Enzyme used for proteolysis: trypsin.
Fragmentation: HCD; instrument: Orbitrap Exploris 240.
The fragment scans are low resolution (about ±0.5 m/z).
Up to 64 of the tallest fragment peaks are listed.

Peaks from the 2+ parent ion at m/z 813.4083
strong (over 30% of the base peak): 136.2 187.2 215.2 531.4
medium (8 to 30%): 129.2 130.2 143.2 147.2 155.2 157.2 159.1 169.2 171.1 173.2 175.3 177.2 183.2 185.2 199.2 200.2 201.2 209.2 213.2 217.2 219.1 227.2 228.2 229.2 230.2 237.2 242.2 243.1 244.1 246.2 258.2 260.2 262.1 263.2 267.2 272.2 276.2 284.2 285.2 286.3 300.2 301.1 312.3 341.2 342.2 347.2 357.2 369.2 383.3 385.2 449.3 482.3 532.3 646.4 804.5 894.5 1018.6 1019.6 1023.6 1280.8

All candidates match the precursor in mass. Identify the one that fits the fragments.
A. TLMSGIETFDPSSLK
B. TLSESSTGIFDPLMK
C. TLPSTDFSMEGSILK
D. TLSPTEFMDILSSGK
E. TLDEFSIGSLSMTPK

A fits best.

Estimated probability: 0.99
Ions assigned:
129.2,y1-18
147.2,y1
187.2,a2
215.2,b2
242.2,y2-18
260.2,y2
347.2,y3
531.4,y5
532.3,y5+i
646.4,y6
804.5,prec-18^2
894.5,y8
1023.6,y9
1280.8,y12